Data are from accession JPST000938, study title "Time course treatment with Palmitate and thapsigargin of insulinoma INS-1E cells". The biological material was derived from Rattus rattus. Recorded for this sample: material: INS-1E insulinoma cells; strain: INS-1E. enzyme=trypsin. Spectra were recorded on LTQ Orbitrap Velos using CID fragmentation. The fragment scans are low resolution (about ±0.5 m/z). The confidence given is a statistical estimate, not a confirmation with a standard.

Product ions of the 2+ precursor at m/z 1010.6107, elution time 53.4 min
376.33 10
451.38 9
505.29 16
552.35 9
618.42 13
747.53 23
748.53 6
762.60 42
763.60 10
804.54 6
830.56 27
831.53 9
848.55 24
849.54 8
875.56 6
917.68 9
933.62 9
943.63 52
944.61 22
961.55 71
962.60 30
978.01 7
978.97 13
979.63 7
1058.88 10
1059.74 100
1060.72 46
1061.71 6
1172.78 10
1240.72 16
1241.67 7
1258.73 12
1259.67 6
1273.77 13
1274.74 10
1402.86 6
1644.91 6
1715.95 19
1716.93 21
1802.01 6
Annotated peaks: {"376.33": "b1", "451.38": "y1", "505.29": "b2", "552.35": "y2", "618.42": "b3", "747.53": "b4", "748.53": "b4 isotope", "762.60": "y4", "763.60": "y4 isotope", "830.56": "b5-H2O", "831.53": "b5-H2O isotope", "848.55": "b5", "849.54": "b5 isotope", "875.56": "y5", "933.62": "a6", "943.63": "b6-H2O", "961.55": "b6", "1059.74": "y7", "1060.72": "y7 isotope", "1172.78": "y8", "1240.72": "b9-H2O", "1241.67": "b9-H2O isotope", "1258.73": "b9", "1259.67": "b9 isotope", "1273.77": "y9", "1274.74": "y9 isotope", "1402.86": "y10", "1644.91": "y12"}
Peptide candidates:
1) [+304.2054]-AELETLPSLPITK[+304.2054], 99%
Mods: an iTRAQ 8-plex tag on the N-terminus and an iTRAQ 8-plex tag on K13
Chemical formula: C78[13C]14H158N20[15N]2O27
Monoisotopic mass: 2019.2077 Da
Precursor mass error: -0.4 ppm
Share of listed intensity explained: 79%
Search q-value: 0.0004
Protein: 3'-phosphoadenosine 5'-phosphosulfate synthase 2 (Papss2, F7FL77)
Neutral mass: 2019.207 Da
Order taken from the database: P7-S8, P10-I11